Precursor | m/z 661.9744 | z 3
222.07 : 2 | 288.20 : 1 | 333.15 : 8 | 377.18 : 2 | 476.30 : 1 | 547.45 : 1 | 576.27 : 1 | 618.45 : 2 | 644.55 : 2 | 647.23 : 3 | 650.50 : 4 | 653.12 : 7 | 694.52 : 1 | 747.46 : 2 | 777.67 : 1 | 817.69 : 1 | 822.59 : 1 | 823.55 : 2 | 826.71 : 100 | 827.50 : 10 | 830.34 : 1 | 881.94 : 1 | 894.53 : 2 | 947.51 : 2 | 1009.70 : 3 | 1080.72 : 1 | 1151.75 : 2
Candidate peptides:
1. [Carbamidomethyl]-FQPVYEQSGLSHDYEK, probability 35%
2. something unlisted, probability 65%
Peak labels:
- 826.71: y14²⁺
- 333.15: b2

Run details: The material is from Bacillus subtilis subsp. subtilis str. 168. Sample details: strain: 168 trp+; material: cells; extract: trypsin digest; method: LTQ Orbitrap Elite, CID. Proteolysis: trypsin. Fragmentation method: CID. Fragment m/z values are accurate only to about 0.5.